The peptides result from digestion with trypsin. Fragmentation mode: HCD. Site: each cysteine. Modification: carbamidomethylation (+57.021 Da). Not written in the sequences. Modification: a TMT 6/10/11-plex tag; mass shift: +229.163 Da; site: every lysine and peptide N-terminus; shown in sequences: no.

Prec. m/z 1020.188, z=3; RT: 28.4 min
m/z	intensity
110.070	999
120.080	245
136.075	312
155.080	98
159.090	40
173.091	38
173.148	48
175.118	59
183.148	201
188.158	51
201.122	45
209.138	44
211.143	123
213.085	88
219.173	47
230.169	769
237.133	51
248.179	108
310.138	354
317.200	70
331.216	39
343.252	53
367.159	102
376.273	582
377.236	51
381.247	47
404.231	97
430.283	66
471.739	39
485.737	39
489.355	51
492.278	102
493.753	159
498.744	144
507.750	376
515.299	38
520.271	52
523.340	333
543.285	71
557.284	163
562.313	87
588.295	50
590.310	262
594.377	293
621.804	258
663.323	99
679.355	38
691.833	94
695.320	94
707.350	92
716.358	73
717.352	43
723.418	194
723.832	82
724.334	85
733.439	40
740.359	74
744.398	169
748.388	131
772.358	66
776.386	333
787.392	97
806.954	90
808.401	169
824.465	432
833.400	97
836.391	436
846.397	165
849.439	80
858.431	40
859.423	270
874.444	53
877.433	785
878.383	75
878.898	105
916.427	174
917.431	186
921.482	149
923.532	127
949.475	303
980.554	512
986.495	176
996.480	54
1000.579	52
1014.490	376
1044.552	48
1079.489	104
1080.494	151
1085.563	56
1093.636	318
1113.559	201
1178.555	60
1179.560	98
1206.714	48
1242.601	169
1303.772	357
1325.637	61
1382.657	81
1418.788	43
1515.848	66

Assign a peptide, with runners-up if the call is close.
{"SSWWTHVEM[Oxidation]GPPDPILGVTEAFK": "99%"}

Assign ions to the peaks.
110.070 imm. H, 120.080 imm. F, 155.080 int GP, 159.090 imm. W, 183.148 int PI-CO, 201.122 int VT, 209.138 int HV-CO, 211.143 int PI, 213.085 int PD, 230.169 tag ion, 237.133 int HV, 310.138 int PPD, 317.200 b1, 367.159 int GPPD, 376.273 y1, 381.247 int PILG, 404.231 b2, 498.744 b6-H2O 2+, 507.750 b6 2+, 520.271 int PPDPI, 523.340 y2, 557.284 b7 2+, 562.313 a3, 590.310 b3, 594.377 y3, 621.804 b8 2+, 695.320 b9 2+, 723.418 y4, 723.832 b10 2+, 724.334 b10 2+ isotope, 748.388 a4, 772.358 b11 2+, 776.386 b4, 806.954 y13 2+, 824.465 y5, 849.439 a5, 859.423 b5-H2O, 877.433 b5, 923.532 y6, 980.554 y7, 986.495 a6, 996.480 b6-H2O, 1014.490 b6, 1085.563 a7, 1093.636 y8, 1113.559 b7, 1206.714 y9, 1242.601 b8, 1303.772 y10, 1325.637 b9-CH4SO, 1382.657 b10-CH4SO, 1418.788 y11, 1515.848 y12

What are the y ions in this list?
y1, y2, y3, y4, y5, y6, y7, y8, y9, y10, y11, y12 and y13.

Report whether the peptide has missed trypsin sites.
Missed sites: 0.